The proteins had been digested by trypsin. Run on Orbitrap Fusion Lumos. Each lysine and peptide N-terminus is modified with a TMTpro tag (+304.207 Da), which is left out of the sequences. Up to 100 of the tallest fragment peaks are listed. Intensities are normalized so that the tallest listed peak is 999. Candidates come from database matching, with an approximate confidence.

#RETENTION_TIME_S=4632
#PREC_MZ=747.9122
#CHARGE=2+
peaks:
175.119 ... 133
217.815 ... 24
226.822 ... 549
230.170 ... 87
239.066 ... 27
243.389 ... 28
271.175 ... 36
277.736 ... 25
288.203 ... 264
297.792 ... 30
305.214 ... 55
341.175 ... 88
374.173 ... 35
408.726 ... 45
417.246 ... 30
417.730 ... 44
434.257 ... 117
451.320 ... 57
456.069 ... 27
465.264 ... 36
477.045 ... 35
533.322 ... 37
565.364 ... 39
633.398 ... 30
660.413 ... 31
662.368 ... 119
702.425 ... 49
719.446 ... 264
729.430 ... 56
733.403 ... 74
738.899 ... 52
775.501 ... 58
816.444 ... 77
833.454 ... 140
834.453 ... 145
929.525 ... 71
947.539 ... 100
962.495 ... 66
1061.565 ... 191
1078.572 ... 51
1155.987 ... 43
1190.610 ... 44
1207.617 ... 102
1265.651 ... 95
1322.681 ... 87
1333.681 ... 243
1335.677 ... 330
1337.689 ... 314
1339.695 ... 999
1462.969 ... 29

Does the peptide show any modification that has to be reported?
No, nothing to report.

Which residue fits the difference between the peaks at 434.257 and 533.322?
The residue mass of valine (V) is 99.068, which matches the gap of 99.065.

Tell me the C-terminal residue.
Arginine, i.e. R.

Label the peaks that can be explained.
175.12: y1 +R
288.20: y2 +L
417.25: y3 +E
833.45: y7
962.50: y8 +E
1061.57: y9 +V
434.26: b1 +E
533.32: b2 +V
662.37: b3 +E
733.40: b4 +A
834.45: b5 +T
947.54: b6 +L
1078.57: b7 +M
1207.62: b8 +E
271.18: y2-NH3
816.44: b5-H2O
929.53: b6-H2O
738.90: parent-H2O 2+
374.17: int. LME
305.21: intact tag

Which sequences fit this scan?
EVEATLMELR (confident, 99%)

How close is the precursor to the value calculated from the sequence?
From the calculated m/z, 747.9115, an error of +1.0 ppm follows.

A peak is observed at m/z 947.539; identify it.
m/z 947.539, ion b6, the first 6 residues (EVEATL), charge 1+.

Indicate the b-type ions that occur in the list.
b1, b2, b3, b4, b5, b6, b7 and b8.